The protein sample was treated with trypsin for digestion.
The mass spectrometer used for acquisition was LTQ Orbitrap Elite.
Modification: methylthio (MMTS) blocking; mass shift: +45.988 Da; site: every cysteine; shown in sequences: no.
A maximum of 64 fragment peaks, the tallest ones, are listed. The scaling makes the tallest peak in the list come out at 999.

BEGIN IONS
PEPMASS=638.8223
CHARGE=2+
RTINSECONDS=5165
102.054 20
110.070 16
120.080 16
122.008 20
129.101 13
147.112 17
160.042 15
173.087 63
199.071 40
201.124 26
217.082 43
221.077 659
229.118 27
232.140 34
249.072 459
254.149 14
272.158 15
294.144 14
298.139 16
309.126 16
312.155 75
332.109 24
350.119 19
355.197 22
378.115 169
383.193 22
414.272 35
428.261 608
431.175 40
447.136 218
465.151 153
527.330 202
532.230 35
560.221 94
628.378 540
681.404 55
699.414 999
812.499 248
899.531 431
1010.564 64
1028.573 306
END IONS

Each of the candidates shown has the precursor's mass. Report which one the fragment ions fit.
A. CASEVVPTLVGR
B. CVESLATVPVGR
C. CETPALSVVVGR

Answer: B (CVESLATVPVGR). Matched b and y fragment ions: 1 for A, 11 for B and 1 for C.

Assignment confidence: 0.99
Peak identities: y2 (232.140); y4 (428.261); y5 (527.330); y6 (628.378); y7 (699.414); y8 (812.499); y9 (899.531); y10 (1028.573); b2 (249.072); b3 (378.115); b4 (465.151); y7-H2O (681.404); y10-H2O (1010.564); b4-H2O (447.136); b5-H2O (560.221); a1 (122.008); a2 (221.077); a3 (350.119); ES-H2O internal (199.071); SL internal (201.124); ES internal (217.082); VE internal (229.118); PVG internal (254.149); SLA internal (272.158); imm(E) (102.054)